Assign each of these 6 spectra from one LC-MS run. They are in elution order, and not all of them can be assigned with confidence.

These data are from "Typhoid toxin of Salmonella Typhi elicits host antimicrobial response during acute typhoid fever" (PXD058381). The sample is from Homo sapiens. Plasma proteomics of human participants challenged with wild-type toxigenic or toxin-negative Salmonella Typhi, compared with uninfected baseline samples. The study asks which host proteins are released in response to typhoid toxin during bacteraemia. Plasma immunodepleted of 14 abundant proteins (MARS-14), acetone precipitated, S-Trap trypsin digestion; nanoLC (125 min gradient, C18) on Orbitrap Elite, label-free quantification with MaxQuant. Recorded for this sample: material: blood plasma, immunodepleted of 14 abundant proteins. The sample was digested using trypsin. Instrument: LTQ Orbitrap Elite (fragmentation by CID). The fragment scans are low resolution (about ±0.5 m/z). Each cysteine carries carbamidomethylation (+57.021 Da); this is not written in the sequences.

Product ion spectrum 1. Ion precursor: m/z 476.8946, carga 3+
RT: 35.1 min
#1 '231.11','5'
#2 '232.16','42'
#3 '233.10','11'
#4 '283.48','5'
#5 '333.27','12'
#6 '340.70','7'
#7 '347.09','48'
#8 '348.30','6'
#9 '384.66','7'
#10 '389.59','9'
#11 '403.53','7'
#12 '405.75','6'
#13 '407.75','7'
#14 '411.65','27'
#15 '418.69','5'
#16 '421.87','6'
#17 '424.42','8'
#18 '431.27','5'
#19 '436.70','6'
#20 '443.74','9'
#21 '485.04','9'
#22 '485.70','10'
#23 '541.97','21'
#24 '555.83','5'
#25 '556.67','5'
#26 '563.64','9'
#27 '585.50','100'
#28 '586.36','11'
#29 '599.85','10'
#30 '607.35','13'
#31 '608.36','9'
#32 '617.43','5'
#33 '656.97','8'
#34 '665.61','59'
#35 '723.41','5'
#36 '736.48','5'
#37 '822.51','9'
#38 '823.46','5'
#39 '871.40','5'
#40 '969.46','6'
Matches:
1. VCNRYEFLN(deam)GR, 90%
Intensity explained: 63%
Organism: Homo sapiens
Annotated peaks:
ion	m/z
y(2)	232.16
y(3)	347.09
y(5)	607.35
y(6)	736.48
y(9)++	585.50
y(10)++	665.61
b(6)	822.51
b(6)++	411.65
b(7)	969.46
b(7)++	485.70
b(8)++	541.97
b(6) isotope	823.46

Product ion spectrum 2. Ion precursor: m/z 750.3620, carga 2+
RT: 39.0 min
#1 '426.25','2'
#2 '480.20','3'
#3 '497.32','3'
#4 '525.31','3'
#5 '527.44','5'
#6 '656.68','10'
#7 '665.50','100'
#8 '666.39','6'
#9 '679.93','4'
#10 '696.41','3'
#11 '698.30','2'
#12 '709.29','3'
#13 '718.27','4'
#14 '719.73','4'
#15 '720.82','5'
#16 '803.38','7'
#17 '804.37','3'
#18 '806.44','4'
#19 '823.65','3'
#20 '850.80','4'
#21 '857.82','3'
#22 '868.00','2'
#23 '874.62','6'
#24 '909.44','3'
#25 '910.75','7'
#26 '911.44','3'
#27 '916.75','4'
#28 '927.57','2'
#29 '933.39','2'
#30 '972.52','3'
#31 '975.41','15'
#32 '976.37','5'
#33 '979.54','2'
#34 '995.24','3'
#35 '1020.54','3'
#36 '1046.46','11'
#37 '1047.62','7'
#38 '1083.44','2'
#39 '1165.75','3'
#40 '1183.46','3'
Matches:
1. GLP(ox)GLAGDHGEFGEK, 40%
2. another sequence or form, 60%
Annotated peaks:
ion	m/z
y(4)	480.20
y(7)	803.38
y(9)	975.41
y(10)	1046.46
y(13)++	665.50
b(6)	525.31
b(11)	1020.54
a(5)	426.25
a(6)	497.32
a(9)	806.44
y(13)-H2O++ or y(13)-NH3++	656.68
y(7) isotope	804.37
y(9) isotope	976.37
y(10) isotope	1047.62

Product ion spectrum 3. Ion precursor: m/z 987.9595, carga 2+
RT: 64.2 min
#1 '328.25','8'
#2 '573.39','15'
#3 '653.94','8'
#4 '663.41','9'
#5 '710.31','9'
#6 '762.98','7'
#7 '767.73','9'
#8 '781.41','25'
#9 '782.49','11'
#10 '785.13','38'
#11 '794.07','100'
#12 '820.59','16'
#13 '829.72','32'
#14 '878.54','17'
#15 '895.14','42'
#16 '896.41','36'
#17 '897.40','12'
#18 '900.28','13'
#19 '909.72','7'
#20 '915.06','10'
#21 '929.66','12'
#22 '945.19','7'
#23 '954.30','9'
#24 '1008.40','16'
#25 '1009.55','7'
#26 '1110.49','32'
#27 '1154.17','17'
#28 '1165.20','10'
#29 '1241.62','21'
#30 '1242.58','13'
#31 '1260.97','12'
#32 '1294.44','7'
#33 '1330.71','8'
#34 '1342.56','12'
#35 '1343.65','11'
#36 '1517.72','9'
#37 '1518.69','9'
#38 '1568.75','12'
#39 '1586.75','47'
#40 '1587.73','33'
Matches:
1. SVMAPFTMTIDAHTNGN(-nh3)GK, 35%
2. SVMAPFTMTIDAHTN(-nh3)GNGK, 35%
3. another sequence or form, 30%
The fragments leave the site open.
Annotated peaks (best match):
ion	m/z
y(6)	573.39
y(7)	710.31
y(8)	781.41
y(9)	896.41
y(11)	1110.49
y(12)	1241.62
y(13)	1342.56
y(15)	1586.75
y(15)++	794.07
y(16)++	829.72
y(17)++	895.14
b(18)++	915.06
y(15)-H2O	1568.75
y(15)-H2O++	785.13
y(16)-H2O++	820.59
y(8) isotope	782.49
y(9) isotope	897.40
y(12) isotope	1242.58
y(13) isotope	1343.65
y(15) isotope	1587.73

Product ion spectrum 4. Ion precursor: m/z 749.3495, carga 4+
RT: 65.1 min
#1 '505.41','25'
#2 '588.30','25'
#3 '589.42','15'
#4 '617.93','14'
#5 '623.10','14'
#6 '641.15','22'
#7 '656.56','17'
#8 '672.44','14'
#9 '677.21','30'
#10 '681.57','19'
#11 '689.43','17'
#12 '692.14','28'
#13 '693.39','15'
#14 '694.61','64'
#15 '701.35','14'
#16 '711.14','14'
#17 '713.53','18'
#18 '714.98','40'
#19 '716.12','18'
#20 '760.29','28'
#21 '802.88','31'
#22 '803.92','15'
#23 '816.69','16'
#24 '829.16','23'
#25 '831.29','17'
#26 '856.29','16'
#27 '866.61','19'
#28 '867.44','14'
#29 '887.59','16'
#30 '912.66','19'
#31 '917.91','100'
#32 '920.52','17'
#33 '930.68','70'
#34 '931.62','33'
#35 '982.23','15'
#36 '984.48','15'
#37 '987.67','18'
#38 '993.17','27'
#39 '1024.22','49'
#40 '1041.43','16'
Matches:
1. VQNHCQEPYYQAAAAGALTCATPGTWK picked at isotope +1, 85%
2. another sequence or form, 15%
Intensity explained: 18%
Organism: Homo sapiens
Annotated peaks:
ion	m/z
y(5)	588.30
y(6)	689.43
y(7)	760.29
y(8)	920.52
b(15)++	866.61
b(17)++	930.68

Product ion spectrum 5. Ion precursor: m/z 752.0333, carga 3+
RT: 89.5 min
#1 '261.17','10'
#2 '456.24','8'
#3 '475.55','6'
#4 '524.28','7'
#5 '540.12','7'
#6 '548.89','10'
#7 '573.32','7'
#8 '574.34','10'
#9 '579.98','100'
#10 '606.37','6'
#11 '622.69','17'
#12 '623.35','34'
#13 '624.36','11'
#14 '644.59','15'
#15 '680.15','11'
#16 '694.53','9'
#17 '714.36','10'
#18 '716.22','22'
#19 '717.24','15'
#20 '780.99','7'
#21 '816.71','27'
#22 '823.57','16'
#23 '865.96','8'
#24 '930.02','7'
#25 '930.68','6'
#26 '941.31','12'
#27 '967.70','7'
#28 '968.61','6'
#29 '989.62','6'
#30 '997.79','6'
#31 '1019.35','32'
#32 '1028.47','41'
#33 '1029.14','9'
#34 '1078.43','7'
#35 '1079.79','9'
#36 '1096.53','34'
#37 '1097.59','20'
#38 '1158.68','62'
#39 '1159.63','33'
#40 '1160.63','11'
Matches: unknown

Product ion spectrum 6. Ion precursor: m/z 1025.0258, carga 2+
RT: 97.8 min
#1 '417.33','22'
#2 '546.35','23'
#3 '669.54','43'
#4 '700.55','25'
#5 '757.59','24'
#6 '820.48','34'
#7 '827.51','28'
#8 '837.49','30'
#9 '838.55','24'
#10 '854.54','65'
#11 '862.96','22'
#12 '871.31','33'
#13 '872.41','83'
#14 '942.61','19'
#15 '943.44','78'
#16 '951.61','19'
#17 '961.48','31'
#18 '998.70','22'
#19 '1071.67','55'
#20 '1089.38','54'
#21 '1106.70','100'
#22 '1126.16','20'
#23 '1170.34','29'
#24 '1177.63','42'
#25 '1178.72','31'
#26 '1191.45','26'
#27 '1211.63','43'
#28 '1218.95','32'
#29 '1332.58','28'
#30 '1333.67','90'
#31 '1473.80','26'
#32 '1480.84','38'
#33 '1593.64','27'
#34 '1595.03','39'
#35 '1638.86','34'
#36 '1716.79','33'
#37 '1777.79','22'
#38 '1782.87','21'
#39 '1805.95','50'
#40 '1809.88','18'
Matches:
1. LEVLNFDFQAN(deam)AQLSNPK, 60%
2. LEVLNFDFQANAQLSN(deam)PK, 25%
3. LEVLNFDFQANAQ(deam)LSNPK, 5%
The fragments leave the site open.
Organism: Homo sapiens
Annotated peaks (best match):
ion	m/z
y(7)	757.59
y(8)	872.41
y(9)	943.44
y(10)	1071.67
y(11)	1218.95
y(12)	1333.67
y(13)	1480.84
y(14)	1595.03
y(15)++	854.54
b(9)	1106.70
b(10)	1177.63
b(16)	1805.95
b(8)-NH3	961.48
b(13)-H2O	1473.80
b(10) isotope	1178.72